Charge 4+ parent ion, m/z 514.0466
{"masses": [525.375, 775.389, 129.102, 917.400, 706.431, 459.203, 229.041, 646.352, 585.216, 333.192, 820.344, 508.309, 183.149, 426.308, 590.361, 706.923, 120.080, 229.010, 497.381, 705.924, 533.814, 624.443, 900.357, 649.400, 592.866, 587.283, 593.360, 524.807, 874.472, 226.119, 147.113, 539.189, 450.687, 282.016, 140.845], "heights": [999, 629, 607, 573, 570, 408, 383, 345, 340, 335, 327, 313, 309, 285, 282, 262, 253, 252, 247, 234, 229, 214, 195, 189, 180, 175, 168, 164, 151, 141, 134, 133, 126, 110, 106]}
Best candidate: KKVPQVSTPTLVEVSRN[+0.9840]LG (prob. 0.80); another sequence or form (prob. 0.20)
Neutral mass: 2052.157 Da
Marked peaks:
b2++: 129.102
b10-H2O++: 524.807
b10++: 533.814
b11++: 590.361
y6: 646.352
y7: 775.389
y8: 874.472

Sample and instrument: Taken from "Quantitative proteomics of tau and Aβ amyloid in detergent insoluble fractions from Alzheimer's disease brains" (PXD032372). The material is from Homo sapiens. The sample: material: frontal cortex; clinical group: Alzheimer's disease. Proteins were digested with Lys-N. For these measurements the instrument was Orbitrap Eclipse and fragmentation was done by HCD.